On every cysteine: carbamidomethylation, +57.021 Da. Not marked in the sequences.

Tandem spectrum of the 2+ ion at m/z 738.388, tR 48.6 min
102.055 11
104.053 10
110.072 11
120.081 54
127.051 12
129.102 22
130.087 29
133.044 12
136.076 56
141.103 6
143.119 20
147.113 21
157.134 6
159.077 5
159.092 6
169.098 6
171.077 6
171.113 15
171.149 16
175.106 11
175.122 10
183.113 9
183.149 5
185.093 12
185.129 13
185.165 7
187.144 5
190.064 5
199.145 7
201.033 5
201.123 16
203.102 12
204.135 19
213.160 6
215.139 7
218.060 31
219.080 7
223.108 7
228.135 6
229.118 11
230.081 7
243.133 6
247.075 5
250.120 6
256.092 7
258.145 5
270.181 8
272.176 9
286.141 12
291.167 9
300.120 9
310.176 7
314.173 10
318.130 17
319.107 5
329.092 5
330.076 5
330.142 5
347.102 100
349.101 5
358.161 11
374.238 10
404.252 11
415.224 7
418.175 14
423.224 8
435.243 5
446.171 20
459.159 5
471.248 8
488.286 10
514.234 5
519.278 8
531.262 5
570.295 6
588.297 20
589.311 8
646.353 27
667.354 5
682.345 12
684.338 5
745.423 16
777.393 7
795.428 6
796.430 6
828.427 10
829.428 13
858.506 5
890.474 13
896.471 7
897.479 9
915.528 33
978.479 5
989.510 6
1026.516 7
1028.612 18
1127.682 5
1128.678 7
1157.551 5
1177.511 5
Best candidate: LGVAFNVQSFEHK
Assignment confidence: 90%
PTMs: none | Formula: C68H102N18O19 | Share of listed intensity explained: 17% | Bonds covered: 4 of 12
Matched peaks: imm. E = 102.055 | imm. H = 110.072 | imm. F = 120.081 | y1-H2O = 129.102 | y1-NH3 = 130.087 | a2 = 143.119 | y1 = 147.113 | b2 = 171.113 | b3 = 270.181 | b5 = 488.286
Probable co-eluting peptide: TTDMETIYDLGSK (2+), giving b2 = 203.102 | y3 = 291.167 | b3 = 318.130 | y4 = 404.252 | y5 = 519.278 | y6 = 682.345 | y7 = 795.428 | y8 = 896.471

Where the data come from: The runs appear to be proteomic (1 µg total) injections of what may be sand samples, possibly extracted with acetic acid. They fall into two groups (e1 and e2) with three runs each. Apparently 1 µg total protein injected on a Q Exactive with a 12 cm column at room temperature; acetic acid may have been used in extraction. The peptides result from digestion with trypsin. The peptide ions were fragmented by HCD.